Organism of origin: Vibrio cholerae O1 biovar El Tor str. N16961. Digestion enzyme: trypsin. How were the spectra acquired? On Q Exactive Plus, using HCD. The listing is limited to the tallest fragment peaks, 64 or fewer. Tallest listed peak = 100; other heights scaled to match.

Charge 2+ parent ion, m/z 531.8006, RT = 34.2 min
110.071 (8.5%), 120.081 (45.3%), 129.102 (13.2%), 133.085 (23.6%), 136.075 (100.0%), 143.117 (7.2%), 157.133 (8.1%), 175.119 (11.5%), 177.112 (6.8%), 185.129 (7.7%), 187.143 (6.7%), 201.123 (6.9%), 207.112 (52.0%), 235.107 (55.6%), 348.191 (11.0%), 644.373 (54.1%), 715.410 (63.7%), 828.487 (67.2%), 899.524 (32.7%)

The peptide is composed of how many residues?
Residues: 9.

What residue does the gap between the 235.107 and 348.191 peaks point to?
The difference is 113.084, which corresponds to leucine or isoleucine (L/I), residue mass 113.084.

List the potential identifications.
- YALALNLER [99%]

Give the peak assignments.
| m/z | ion |
|---|---|
| 136.075 | imm Y |
| 157.133 | internal-AL-CO |
| 175.119 | y1 |
| 185.129 | internal-AL |
| 207.112 | a2 |
| 235.107 | b2 |
| 348.191 | b3 |
| 644.373 | y5 |
| 715.410 | y6 |
| 828.487 | y7 |
| 899.524 | y8 |

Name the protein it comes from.
ATP synthase subunit alpha (atpA, Q9KNH3), residues 60 to 68.

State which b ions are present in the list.
b2 and b3.

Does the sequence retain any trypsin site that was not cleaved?
No, none.